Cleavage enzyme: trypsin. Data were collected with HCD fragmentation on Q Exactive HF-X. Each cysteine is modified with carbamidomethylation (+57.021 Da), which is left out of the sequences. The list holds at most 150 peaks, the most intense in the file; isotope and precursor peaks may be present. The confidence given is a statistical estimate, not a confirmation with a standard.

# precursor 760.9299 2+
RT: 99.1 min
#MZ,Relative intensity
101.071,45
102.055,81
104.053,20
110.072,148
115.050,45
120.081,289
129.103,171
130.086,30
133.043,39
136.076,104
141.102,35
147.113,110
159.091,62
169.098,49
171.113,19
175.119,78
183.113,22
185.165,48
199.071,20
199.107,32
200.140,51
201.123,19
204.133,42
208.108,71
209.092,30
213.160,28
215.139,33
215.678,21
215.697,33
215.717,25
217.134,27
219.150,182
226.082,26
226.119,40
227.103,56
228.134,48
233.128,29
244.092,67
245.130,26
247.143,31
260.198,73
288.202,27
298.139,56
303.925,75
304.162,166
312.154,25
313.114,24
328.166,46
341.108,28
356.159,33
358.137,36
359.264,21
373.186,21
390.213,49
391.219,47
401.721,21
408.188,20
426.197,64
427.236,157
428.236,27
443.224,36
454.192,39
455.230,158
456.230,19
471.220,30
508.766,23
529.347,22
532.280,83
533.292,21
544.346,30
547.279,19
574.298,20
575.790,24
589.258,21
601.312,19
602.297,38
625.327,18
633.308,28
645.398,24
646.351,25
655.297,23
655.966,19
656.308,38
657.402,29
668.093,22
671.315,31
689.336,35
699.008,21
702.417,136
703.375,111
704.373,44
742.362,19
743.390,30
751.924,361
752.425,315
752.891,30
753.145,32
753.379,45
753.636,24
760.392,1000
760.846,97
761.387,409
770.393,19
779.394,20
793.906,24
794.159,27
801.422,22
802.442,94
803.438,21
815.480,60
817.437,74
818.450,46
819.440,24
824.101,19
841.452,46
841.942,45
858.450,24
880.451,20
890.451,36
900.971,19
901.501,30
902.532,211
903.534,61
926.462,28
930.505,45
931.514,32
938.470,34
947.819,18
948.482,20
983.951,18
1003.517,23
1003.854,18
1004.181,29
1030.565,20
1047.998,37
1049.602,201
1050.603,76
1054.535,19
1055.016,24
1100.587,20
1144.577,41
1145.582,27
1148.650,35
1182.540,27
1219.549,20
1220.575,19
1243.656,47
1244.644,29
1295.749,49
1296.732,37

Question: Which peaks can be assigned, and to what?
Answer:
- 101.07: a1
- 120.08: immonium F
- 129.10: y1-H2O
- 130.09: y1-NH3
- 147.11: y1
- 208.11: b2-H2O
- 209.09: b2-NH3
- 226.12: b2
- 260.20: y2
- 356.16: b3-NH3
- 359.26: y3
- 373.19: b3
- 455.23: b4-NH3
- 456.23: b4-NH3 isotope
- 544.35: y5
- 601.31: b5-H2O
- 602.30: b5-NH3
- 645.40: y6
- 689.34: b6-NH3
- 702.42: y7
- 751.92: p-H2O^2+
- 752.43: p-H2O^2+ isotope
- 801.42: b7-H2O
- 819.44: b7
- 858.45: b8-H2O
- 902.53: y9
- 903.53: y9 isotope
- 1049.60: y10
- 1050.60: y10 isotope
- 1144.58: b11-H2O
- 1145.58: b11-H2O isotope
- 1243.66: b12-H2O
- 1244.64: b12-NH3
- 1295.75: y12

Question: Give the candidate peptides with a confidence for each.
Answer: QPFVFSLGTGQVIK (very high)